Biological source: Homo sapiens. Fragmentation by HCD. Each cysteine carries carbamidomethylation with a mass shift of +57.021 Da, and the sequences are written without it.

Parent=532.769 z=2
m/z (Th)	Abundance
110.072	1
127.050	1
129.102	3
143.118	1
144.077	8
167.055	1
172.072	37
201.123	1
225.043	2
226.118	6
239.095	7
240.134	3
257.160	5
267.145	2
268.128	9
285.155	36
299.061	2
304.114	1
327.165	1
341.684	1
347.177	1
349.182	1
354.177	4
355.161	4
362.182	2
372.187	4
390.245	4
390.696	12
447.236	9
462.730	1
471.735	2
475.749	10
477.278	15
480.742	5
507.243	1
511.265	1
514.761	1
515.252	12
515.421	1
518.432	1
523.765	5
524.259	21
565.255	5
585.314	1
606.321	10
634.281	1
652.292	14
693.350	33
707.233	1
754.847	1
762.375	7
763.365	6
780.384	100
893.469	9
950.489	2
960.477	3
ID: NGLSSESSRK
Probability correct: 0.99
Modifications: none | Chemical formula: C41H73N15O18 | Intensity explained: 80% | From protein: BTB/POZ domain-containing protein KCTD17 (KCTD17, Q8N5Z5) | Residues: 193-202 | Taxon: Homo sapiens | Stretches of unproven order: S8-K10
Peak annotations: 129.10 -> y1-H2O, 144.08 -> a2, 172.07 -> b2, 201.12 -> int. LS, 257.16 -> a3, 267.15 -> b3-H2O, 268.13 -> b3-NH3, 285.16 -> b3, 304.11 -> int. SSE, 347.18 -> y6 2+, 354.18 -> b4-H2O, 355.16 -> b4-NH3, 372.19 -> b4, 390.25 -> y3, 390.70 -> y7 2+, 447.24 -> y8 2+, 475.75 -> y9 2+, 477.28 -> y4, 523.77 -> p-H2O 2+, 524.26 -> p-NH3 2+, 606.32 -> y5, 693.35 -> y6, 762.38 -> y7-H2O, 780.38 -> y7, 893.47 -> y8, 950.49 -> y9